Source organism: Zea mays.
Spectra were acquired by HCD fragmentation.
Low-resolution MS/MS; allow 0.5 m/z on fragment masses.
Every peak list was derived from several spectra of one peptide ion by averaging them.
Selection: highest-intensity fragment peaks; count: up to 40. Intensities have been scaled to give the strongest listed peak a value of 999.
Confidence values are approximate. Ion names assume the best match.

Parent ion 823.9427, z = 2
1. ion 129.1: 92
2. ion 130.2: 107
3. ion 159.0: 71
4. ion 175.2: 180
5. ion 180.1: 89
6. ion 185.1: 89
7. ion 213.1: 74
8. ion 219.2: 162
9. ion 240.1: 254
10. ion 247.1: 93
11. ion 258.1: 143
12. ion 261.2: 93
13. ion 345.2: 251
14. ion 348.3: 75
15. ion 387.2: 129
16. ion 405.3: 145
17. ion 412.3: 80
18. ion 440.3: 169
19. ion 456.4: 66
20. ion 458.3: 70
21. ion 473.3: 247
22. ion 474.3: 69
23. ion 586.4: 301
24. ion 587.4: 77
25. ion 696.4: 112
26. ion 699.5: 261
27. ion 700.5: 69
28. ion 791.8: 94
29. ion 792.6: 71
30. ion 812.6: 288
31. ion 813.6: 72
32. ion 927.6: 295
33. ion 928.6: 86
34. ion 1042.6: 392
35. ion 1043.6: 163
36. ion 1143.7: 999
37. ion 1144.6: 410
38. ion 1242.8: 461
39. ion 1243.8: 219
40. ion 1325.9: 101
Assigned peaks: 175.2 -> y1+ | 240.1 -> b3-H2O+ | 258.1 -> b3+ | 345.2 -> y3+ | 387.2 -> b4-H2O+ | 405.3 -> b4+ | 456.4 -> y4-NH3+ | 473.3 -> y4+ | 474.3 -> y4+ isotope | 586.4 -> y5+ | 699.5 -> y6+ | 700.5 -> y6+ isotope | 812.6 -> y7+ | 813.6 -> y7+ isotope | 927.6 -> y8+ | 928.6 -> y8+ isotope | 1042.6 -> y9+ | 1043.6 -> y9+ isotope | 1143.7 -> y10+ | 1144.6 -> y10+ isotope | 1242.8 -> y11+ | 1243.8 -> y11+ isotope
Putative peptide: GSLM[Oxidation]VTDDLLLQGLR
Probability: 99%
Theoretical neutral mass: 1645.8709 Da | Explained intensity: 76% | Backbone bonds with an ion: 11 of 14